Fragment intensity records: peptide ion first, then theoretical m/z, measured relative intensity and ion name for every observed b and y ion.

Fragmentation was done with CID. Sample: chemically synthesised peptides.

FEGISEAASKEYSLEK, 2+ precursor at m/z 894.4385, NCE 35
    276.155=3 y2
    277.118=6 b2
    334.140=17 b3
    389.239=7 y3
    447.224=5 b4
    476.271=14 y4
    492.256=1 y8 2+
    510.753=2 b10 2+
    534.256=2 b5
    563.293=4 y10 2+
    575.275=2 b11 2+
    627.814=3 y11 2+
    639.335=23 y5
    656.806=2 b12 2+
    663.298=4 b6
    671.330=29 y12 2+
    700.322=6 b13 2+
    727.872=9 y13 2+
    734.336=8 b7
    756.383=100 y14 2+
    756.864=100 b14 2+
    768.377=25 y6
    805.373=9 b8
    820.904=29 y15 2+
    821.386=29 b15 2+
    896.472=1 y7
    983.504=51 y8
    1020.500=6 b10
    1054.542=56 y9
    1125.579=49 y10
    1149.542=19 b11
    1254.621=22 y11
    1312.606=18 b12
    1341.653=74 y12
    1399.638=9 b13
    1454.737=1 y13
    1511.759=7 y14
    1512.722=18 b14
    1640.801=1 y15
    1641.764=17 b15

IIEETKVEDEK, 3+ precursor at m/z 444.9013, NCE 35
    147.113=1 y1
    196.095=1 y3 2+
    227.175=11 b2
    276.155=12 y2
    310.150=1 y5 2+
    356.218=1 b3
    357.705=1 b6 2+
    374.198=1 y6 2+
    391.182=1 y3
    407.239=1 b7 2+
    424.722=8 y7 2+
    471.761=1 b8 2+
    485.261=1 b4
    489.243=3 y8 2+
    520.225=3 y4
    529.274=15 b9 2+
    553.764=100 y9 2+
    586.308=1 b5
    593.796=2 b10 2+
    610.306=25 y10 2+
    619.293=1 y5
    714.403=1 b6
    747.388=1 y6
    813.472=2 b7
    848.436=1 y7
    942.514=1 b8
    977.479=1 y8
    1057.541=1 b9

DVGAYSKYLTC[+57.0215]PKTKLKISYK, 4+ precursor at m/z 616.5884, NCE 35
    199.108=4 y3 2+
    213.467=2 y5 3+
    215.103=46 b2
    251.162=4 y6 3+
    272.124=28 b3
    293.860=2 y7 3+
    310.176=4 y2
    319.697=2 y5 2+
    327.543=2 y8 3+
    343.161=18 b4
    361.179=3 b7 2+
    370.241=2 y9 3+
    376.239=11 y6 2+
    397.208=10 y3
    402.592=6 y10 3+
    440.287=2 y7 2+
    455.936=7 y11 3+
    489.618=13 y12 3+
    490.811=10 y8 2+
    495.247=4 b13 3+
    499.253=9 b9 2+
    506.225=14 b5
    510.292=29 y4
    527.313=11 y13 3+
    554.858=16 y9 2+
    571.627=20 b15 3+
    581.667=33 y14 3+
    593.257=16 b6
    603.384=47 y10 2+
    609.322=7 b16 3+
    624.366=13 y15 3+
    629.792=7 b11 2+
    638.387=14 y5
    652.020=33 b17 3+
    653.376=38 y16 3+
    683.400=36 y11 2+
    689.715=18 b18 3+
    718.726=10 b19 3+
    721.352=15 b7
    731.410=93 y18 3+
    733.924=91 y12 2+
    742.366=10 b13 2+
    773.080=45 b20 3+
    783.440=18 y20 3+
    790.466=40 y13 2+
    792.890=8 b14 2+
    856.937=12 b15 2+
    871.997=100 y14 2+
    879.566=4 y7
    884.415=15 b8
    913.479=5 b16 2+
    936.045=10 y15 2+
    977.527=2 b17 2+
    979.561=18 y16 2+
    980.614=13 y8
    997.499=6 b9
    1034.069=1 b18 2+
    1061.093=23 y17 2+
    1077.585=1 b19 2+
    1096.611=1 y18 2+
    1098.547=2 b10
    1108.709=1 y9
    1205.762=2 y10
    1258.577=1 b11
    1365.792=1 y11
    1483.725=1 b13